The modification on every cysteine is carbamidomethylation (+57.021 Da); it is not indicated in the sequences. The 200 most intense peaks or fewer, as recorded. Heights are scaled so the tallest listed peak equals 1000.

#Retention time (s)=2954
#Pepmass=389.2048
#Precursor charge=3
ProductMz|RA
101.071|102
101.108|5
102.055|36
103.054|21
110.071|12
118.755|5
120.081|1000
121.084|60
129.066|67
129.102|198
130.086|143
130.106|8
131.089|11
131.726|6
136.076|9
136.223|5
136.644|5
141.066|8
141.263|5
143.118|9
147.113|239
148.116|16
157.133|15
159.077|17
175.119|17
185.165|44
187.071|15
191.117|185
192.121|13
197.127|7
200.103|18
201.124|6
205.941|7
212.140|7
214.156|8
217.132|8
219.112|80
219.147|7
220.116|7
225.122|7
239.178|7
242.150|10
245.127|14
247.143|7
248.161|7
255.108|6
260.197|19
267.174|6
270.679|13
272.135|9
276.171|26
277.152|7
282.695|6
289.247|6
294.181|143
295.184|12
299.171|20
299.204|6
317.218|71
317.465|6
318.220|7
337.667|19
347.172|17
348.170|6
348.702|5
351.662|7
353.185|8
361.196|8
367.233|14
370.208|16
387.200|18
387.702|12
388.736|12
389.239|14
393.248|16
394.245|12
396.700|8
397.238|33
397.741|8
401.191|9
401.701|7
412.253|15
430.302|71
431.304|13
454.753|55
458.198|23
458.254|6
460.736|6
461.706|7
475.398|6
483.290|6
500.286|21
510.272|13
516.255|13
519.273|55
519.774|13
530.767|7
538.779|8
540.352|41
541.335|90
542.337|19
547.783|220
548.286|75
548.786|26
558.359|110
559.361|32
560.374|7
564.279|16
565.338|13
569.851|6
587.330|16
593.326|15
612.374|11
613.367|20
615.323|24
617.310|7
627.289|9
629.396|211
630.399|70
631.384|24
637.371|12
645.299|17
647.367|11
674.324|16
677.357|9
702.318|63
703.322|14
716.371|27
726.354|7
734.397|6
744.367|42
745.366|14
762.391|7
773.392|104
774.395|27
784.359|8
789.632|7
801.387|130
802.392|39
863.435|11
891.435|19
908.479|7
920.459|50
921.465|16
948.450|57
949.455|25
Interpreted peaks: 101.071: a2, 101.108: imm K, 102.055: imm E, 120.081: imm F, 121.084: imm F M+1, 129.066: b2, 129.102: y1-H2O, 130.086: y1-NH3, 130.106: y1-H2O M+1, 131.089: y1-NH3 M+1, 147.113: y1, 148.116: y1 M+1, 159.077: internal-GE-CO, 187.071: internal-GE, 197.127: y3++, 217.132: internal-PF-CO, 219.147: internal-FV-CO, 245.127: internal-PF, 247.143: internal-FV, 272.135: internal-DR, 276.171: y2-H2O, 277.152: y2-NH3, 294.181: y2, 295.184: y2 M+1, 393.248: y3, 397.238: y6++, 397.741: y6++ M+1, 454.753: y7++, 458.198: internal-GEDR, 510.272: y8-H2O++, 516.255: internal-DRPF, 519.273: y8++, 519.774: y8++ M+1, 538.779: y9-H2O++, 547.783: y9++, 548.286: y9++ M+1, 548.786: y9++ M+2, 637.371: y5
Candidate peptides:
1) AGEDRPFVFK | 0.99
Molecular formula: C54H80N14O15
Monoisotopic mass: 1164.5928 Da
Precursor error: -0.2 ppm
Matched intensity: 52%
Backbone bonds with an ion: 8 of 9
Protein: Geranylgeranyl diphosphate synthase (AXG93_2253s1070, A0A176VUZ2)
Protein's organism: Marchantia polymorpha
Precursor neutral mass: 1164.593 Da

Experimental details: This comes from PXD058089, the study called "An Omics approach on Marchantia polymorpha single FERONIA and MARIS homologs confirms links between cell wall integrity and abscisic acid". The analysed material came from Marchantia polymorpha. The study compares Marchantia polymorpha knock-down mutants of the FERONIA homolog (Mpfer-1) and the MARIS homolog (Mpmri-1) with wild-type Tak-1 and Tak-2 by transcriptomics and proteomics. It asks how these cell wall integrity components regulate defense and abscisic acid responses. Proteolysis: trypsin. Spectra from Q Exactive Plus, fragmentation method HCD.